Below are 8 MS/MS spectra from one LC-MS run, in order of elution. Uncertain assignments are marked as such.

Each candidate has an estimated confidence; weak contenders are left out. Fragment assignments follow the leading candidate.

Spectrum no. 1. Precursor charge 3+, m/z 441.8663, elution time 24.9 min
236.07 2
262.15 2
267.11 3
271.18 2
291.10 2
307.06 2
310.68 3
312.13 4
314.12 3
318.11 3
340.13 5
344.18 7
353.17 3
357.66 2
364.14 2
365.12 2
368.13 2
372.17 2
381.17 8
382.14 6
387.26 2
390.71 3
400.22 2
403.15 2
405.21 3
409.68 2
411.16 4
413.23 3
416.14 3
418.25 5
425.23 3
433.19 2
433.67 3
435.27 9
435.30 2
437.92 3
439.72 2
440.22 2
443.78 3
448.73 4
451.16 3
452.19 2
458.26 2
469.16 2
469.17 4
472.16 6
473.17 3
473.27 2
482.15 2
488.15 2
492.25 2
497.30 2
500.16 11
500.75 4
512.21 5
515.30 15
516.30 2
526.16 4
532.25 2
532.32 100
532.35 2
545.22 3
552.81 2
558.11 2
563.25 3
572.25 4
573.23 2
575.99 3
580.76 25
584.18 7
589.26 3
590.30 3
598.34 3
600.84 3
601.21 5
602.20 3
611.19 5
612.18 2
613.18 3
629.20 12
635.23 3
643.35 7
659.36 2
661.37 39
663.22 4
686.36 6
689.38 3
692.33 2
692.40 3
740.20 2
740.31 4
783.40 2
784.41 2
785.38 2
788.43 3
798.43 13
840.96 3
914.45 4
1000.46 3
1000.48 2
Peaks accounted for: 435.27 y3 +LFR; 532.32 y4 +P; 661.37 y5 +E; 798.43 y6 +H; 500.75 y8++ +SD; 580.76 y9++ +C(+57.02); 526.16 b4; 663.22 b5 +H; 418.25 y3-NH3; 515.30 y4-NH3; 643.35 y5-H2O; 390.71 y6-H2O++; 572.25 y9-NH3++; 635.23 a5; 267.11 internal HE; 340.13 internal SDH; 382.14 internal DHE; 469.17 internal SDHE; 500.16 internal C(+57.02)SDH
Call: YC(+57.02)SDHEPLFR (confidence 0.99)
Residues whose order the peaks leave open: S3-D4, L8-R10

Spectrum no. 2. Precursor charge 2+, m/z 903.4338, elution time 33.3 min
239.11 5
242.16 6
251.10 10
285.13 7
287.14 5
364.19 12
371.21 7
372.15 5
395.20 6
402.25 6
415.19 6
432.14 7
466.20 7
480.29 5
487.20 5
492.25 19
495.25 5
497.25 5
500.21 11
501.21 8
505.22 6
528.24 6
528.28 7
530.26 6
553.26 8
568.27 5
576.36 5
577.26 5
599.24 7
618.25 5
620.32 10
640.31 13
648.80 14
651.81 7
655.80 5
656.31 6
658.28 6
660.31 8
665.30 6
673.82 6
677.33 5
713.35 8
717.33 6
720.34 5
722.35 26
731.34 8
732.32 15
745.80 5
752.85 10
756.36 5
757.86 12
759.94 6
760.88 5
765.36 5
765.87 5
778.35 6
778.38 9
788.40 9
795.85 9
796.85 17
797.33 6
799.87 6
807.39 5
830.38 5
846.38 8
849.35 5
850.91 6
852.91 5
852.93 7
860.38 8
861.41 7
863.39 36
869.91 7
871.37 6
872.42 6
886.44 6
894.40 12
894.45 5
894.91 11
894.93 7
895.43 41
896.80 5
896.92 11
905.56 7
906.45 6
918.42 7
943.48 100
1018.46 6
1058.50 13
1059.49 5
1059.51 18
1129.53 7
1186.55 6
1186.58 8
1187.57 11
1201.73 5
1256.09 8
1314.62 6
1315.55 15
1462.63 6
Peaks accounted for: 402.25 y3 +NIR; 943.48 y8; 1058.50 y9 +D; 1129.53 y10 +A; 1186.55 y11 +G; 1314.62 y12 +Q; 778.38 y14++ +LQ; 251.10 b2 +SY; 364.19 b3 +L; 492.25 b4 +Q; 677.33 b6 +QG; 863.39 b8 +AD; 850.91 y15-H2O++; 660.31 b6-NH3; 731.34 b7-NH3; 894.91 prec-NH3++; 372.15 internal QGAD
Call: SYLQQGADPGSHYNIR (confidence 0.99)
Residues whose order the peaks leave open: S1-Y2, P9-Y13, N14-R16

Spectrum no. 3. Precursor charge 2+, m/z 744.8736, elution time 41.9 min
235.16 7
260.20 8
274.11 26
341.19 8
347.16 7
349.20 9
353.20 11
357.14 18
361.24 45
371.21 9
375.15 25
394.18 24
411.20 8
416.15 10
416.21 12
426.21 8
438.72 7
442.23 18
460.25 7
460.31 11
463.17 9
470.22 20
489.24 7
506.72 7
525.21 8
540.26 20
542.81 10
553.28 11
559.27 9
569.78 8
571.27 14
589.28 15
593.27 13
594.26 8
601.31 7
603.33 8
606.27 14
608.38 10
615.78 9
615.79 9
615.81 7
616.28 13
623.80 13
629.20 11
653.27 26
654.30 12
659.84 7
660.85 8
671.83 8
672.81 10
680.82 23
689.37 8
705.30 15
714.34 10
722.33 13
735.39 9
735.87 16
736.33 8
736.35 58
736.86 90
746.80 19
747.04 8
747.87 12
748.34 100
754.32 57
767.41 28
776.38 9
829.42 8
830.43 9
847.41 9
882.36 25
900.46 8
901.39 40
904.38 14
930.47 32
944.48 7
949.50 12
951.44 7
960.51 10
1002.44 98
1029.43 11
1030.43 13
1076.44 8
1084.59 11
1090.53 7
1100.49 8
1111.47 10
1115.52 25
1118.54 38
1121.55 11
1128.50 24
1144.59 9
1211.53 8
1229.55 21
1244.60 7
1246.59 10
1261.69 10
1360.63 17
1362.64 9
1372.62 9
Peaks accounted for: 260.20 y2 +LK; 361.24 y3 +T; 460.31 y4 +V; 767.41 y6 +C(+57.02)F; 930.47 y7 +Y; 1118.54 y9 +GM; 1246.59 y10 +Q; 623.80 y10++; 1360.63 y11 +N; 680.82 y11++; 371.21 b3 +KNQ; 559.27 b5 +GM; 722.33 b6 +Y; 882.36 b7 +C(+57.02); 1029.43 b8 +F; 1128.50 b9 +V; 1229.55 b10 +T; 671.83 b11++ +L; 411.20 b4-NH3; 705.30 b6-NH3; 1111.47 b9-NH3; 1211.53 b10-H2O; 606.27 b10-H2O++; 735.87 prec-H2O++; 736.35 prec-NH3++; 736.86 prec-NH3++ iso1; 1030.43 b8 iso1
Call: KNQGMYC(+57.02)FVTLK (confidence 0.99)
Residues whose order the peaks leave open: G4-M5

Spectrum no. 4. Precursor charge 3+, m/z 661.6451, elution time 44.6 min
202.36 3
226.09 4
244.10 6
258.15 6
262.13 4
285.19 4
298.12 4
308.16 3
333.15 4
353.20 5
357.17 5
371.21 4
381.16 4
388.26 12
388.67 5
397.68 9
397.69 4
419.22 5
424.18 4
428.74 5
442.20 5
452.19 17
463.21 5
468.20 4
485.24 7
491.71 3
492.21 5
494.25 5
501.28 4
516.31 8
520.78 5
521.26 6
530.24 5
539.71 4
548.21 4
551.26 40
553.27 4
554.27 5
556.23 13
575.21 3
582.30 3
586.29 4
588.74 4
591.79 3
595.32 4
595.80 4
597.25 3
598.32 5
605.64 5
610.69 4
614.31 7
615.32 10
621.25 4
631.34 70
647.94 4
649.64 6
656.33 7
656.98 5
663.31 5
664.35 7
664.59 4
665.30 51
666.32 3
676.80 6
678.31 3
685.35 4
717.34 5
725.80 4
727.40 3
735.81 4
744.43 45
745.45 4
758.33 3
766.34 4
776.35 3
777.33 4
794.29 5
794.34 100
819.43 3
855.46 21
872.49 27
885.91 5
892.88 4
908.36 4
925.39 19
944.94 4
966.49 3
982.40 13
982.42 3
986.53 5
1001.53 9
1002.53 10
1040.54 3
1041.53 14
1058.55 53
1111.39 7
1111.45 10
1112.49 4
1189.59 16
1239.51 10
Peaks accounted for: 388.26 y3 +LQK; 516.31 y4 +Q; 631.34 y5 +D; 744.43 y6 +I; 872.49 y7 +Q; 1001.53 y8 +E; 1058.55 y9 +G; 1189.59 y10 +M; 381.16 b3 +HQD; 452.19 b4 +A; 551.26 b5 +V; 665.30 b6 +N; 333.15 b6++; 794.34 b7 +E; 397.68 b7++; 925.39 b8 +M; 982.40 b9 +G; 491.71 b9++; 1111.45 b10 +E; 556.23 b10++; 1239.51 b11 +Q; 676.80 b12++ +I; 258.15 y2-NH3; 614.31 y5-NH3; 727.40 y6-NH3; 855.46 y7-NH3; 1040.54 y9-H2O; 1041.53 y9-NH3; 520.78 y9-H2O++; 521.26 y9-NH3++; 586.29 y10-H2O++; 777.33 b7-NH3; 388.67 b7-H2O++; 908.36 b8-NH3; 725.80 b13-NH3++; 766.34 a7; 244.10 internal QD; 485.24 internal QIDQ; 1002.53 y8 iso1
Call: HQDAVNEMGEQIDQLQK (confidence 0.99)
Residues whose order the peaks leave open: H1-D3, L15-K17

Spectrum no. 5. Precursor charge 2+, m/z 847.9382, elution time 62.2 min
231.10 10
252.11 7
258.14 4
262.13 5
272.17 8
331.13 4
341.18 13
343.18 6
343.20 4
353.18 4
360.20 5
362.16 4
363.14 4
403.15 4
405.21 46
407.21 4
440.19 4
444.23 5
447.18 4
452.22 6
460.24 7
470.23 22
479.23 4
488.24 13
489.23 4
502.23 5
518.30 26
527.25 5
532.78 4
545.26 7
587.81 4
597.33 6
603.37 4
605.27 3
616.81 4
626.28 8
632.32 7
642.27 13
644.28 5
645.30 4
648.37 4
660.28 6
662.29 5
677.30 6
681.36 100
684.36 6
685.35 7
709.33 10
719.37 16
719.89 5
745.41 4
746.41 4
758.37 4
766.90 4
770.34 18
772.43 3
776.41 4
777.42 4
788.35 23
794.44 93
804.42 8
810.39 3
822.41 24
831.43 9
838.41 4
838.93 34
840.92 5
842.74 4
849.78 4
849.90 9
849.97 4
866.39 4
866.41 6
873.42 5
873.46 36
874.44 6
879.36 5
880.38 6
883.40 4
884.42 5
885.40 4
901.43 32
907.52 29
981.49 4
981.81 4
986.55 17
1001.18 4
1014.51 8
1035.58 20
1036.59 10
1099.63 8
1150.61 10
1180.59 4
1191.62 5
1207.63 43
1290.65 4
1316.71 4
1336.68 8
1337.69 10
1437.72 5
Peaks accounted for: 405.21 y3 +ETR; 518.30 y4 +I; 681.36 y5 +Y; 794.44 y6 +I; 907.52 y7 +I; 1035.58 y8 +Q; 1150.61 y9 +D; 1207.63 y10 +G; 1336.68 y11 +E; 1437.72 y12 +T; 719.37 y12++; 804.42 y14++ +GL; 488.24 b5; 545.26 b6 +G; 660.28 b7 +D; 788.35 b8 +Q; 901.43 b9 +I; 1014.51 b10 +I; 1290.65 b12 +YI; 777.42 y6-NH3; 766.90 y13-H2O++; 341.18 b4-H2O; 470.23 b5-H2O; 527.25 b6-H2O; 642.27 b7-H2O; 770.34 b8-H2O; 883.40 b9-H2O; 460.24 a5; 838.93 prec-H2O++; 403.15 internal TEGD; 1337.69 y11 iso1
Call: SGLTEGDQIIYIETR (confidence 0.99)
Residues whose order the peaks leave open: G2-L3, E13-R15

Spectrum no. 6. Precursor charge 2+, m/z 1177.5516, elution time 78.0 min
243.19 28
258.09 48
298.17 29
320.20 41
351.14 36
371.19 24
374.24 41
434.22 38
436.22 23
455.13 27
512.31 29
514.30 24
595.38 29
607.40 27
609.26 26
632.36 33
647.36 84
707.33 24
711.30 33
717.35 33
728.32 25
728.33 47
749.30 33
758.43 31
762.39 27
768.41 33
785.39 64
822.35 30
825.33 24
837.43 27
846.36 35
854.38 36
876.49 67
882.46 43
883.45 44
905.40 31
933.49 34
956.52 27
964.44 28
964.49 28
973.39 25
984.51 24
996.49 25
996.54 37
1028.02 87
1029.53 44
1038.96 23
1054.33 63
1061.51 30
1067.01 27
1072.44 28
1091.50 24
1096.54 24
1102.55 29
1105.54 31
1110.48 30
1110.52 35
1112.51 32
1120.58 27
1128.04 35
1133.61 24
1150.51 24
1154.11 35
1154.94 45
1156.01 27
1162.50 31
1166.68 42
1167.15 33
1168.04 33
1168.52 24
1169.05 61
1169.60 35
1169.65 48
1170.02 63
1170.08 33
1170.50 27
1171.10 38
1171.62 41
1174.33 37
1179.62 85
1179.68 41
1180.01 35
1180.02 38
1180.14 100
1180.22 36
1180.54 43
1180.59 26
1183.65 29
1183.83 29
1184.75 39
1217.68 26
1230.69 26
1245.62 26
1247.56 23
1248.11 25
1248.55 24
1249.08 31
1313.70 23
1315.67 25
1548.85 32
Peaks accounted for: 647.36 y5; 762.39 y6 +D; 768.41 b6; 882.46 b7 +N; 1245.62 b10 +TFD; 854.38 b14++; 1091.50 y9-H2O; 728.32 y12-NH3++; 1169.05 prec-NH3++
Call: FRDVLHNTFDMTDDILMDR (confidence 0.90)
Residues whose order the peaks leave open: F1-H6, T8-D10, M11-D13, I15-R19

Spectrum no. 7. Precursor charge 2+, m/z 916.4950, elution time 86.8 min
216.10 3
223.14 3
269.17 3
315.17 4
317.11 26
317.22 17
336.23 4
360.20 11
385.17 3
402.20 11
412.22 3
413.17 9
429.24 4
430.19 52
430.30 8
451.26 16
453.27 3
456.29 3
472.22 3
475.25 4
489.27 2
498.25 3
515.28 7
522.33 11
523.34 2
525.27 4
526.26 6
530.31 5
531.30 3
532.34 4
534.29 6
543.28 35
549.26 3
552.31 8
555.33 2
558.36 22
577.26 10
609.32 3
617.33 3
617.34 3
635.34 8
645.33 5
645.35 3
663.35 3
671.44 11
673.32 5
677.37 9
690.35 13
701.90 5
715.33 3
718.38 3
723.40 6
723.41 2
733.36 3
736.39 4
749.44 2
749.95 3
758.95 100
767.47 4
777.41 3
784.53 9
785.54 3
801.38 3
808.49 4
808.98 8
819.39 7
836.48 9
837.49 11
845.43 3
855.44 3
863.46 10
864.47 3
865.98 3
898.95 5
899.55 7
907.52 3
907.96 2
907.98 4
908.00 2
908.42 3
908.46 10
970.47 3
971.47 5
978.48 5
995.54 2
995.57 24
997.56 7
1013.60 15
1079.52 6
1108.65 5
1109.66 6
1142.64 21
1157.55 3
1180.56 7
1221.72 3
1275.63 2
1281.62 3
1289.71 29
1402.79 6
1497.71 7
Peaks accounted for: 317.22 y3 +GIK; 430.30 y4 +I; 558.36 y5 +Q; 671.44 y6 +L; 784.53 y7 +I; 899.55 y8 +D; 1013.60 y9 +N; 1142.64 y10 +E; 1289.71 y11 +F; 645.35 y11++; 1402.79 y12 +I; 701.90 y12++; 317.11 b3 +NSD; 430.19 b4 +I; 543.28 b5 +I; 690.35 b6 +F; 819.39 b7 +E; 749.44 y13-H2O++; 413.17 b4-NH3; 525.27 b5-H2O; 526.26 b5-NH3; 673.32 b6-NH3; 801.38 b7-H2O; 402.20 a4; 515.28 a5; 907.98 prec-NH3++; 429.24 internal SDII; 489.27 internal DIIF; 749.95 y13-H2O++ iso1
Call: NSDIIFENDILQIGIK (confidence 0.35) or NSDILFENDLIQIGIK (confidence 0.30) or NSDIIFENDIIQIGIK (confidence 0.30)

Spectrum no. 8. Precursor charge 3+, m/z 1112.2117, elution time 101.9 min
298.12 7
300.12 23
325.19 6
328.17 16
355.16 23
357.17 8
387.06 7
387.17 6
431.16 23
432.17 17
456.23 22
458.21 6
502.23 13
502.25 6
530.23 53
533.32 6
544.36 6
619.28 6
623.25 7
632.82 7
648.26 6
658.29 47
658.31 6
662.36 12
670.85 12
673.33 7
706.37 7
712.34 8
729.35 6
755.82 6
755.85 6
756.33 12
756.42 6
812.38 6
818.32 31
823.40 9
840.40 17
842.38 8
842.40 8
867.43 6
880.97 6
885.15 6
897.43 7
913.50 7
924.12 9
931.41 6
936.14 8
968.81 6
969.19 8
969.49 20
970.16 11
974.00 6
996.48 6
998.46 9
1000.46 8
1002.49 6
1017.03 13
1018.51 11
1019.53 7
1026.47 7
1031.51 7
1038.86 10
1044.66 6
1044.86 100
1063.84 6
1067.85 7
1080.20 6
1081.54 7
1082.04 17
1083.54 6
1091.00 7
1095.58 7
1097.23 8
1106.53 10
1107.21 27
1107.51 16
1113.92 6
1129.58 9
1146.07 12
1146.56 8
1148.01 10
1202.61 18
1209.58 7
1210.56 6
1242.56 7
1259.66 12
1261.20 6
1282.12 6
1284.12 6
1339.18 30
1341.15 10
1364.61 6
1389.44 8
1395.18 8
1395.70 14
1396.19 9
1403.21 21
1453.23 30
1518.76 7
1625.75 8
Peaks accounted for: 533.32 y4; 662.36 y5 +E; 1017.03 y19++; 1081.54 y20++ +E; 1146.07 y21++ +E; 1202.61 y22++ +I; 1339.18 y24++ +C(+57.02)I; 1403.21 y25++ +Q; 1044.86 y28+++ +PMV; 300.12 b3 +SDP; 431.16 b4 +M; 530.23 b5 +V; 658.29 b6 +Q; 818.32 b7 +C(+57.02); 931.41 b8 +I; 998.46 b18++; 1091.00 b21++ +GAG; 1026.47 b9-H2O; 502.23 a5; 1106.53 prec-NH3+++; 328.17 internal PMV; 456.23 internal PMVQ
Call: SDPMVQC(+57.02)IIEESGEHIVAGAGELHLEIC(+57.02)LK (confidence 0.90)
Residues whose order the peaks leave open: S1-D2, S12-A18, G19-G21, E22-L25, I27-K30

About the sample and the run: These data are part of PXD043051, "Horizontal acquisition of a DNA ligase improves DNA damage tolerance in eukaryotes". The analysed material came from Adineta vaga. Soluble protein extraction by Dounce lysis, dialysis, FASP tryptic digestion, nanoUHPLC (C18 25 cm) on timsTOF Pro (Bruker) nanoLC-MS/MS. The sample: material: whole animal soluble protein extract. Proteolysis was carried out with trypsin. Spectrometer: timsTOF Pro.